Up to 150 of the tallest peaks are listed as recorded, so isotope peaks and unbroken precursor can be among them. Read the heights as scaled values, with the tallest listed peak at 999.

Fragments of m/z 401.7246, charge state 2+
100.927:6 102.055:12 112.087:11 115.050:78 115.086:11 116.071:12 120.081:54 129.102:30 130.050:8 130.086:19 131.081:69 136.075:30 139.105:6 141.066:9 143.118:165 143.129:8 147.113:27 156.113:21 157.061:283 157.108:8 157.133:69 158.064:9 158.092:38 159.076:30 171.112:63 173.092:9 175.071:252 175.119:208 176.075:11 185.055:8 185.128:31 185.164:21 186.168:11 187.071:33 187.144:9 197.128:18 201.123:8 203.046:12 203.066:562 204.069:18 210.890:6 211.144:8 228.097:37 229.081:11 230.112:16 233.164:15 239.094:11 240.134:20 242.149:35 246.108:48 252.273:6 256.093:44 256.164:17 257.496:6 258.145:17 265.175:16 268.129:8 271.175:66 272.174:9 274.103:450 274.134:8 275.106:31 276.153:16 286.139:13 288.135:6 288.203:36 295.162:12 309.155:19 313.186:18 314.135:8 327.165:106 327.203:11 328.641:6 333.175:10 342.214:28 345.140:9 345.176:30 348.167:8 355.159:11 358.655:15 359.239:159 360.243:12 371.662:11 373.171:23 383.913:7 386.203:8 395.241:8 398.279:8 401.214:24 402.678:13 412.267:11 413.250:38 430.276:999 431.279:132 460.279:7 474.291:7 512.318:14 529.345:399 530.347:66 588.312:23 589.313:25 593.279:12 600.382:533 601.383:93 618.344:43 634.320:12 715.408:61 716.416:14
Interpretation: SDAVAALR (confident)
Monoisotopic mass: 801.4345 Da; Error: +0.2 ppm; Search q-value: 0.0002; Measured neutral mass: 801.435 Da; Residues whose order the peaks leave open: none
Interpreted peaks: 112.087 immonium R-NH3; 143.118 AV-CO internal; 157.108 y1-H2O; 157.133 AL-CO internal; 158.092 y1-NH3; 159.076 DA-CO internal; 171.112 AV internal; 175.071 a2; 175.119 y1; 176.075 a2 iso1; 185.055 b2-H2O; 185.128 AL internal; 187.071 DA internal; 203.066 b2; 204.069 b2 iso1; 242.149 AVA internal; 246.108 a3; 256.093 b3-H2O; 256.164 AAL internal; 265.175 y5(2+); 271.175 y2-NH3; 274.103 b3; 275.106 b3 iso1; 286.139 DAV internal; 288.203 y2; 313.186 AVAA internal; 342.214 y3-NH3; 345.176 a4; 355.159 b4-H2O; 359.239 y3; 360.243 y3 iso1; 373.171 b4; 412.267 y4-H2O; 413.250 y4-NH3; 430.276 y4; 431.279 y4 iso1; 512.318 y5-NH3; 529.345 y5; 530.347 y5 iso1; 600.382 y6; 601.383 y6 iso1; 715.408 y7; 716.416 y7 iso1

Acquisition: Source species: Marchantia polymorpha. The sample: run type: fraction series; material: thallus with rhizoids; pooled conditions: Tak-1, Tak-2, Mpfer-1, Mpmri-1; extract: strong cation exchange fractionation; fraction: SCX fraction 6. Proteins were cut into peptides with trypsin. Fragmentation was carried out by HCD, with Q Exactive Plus as the instrument.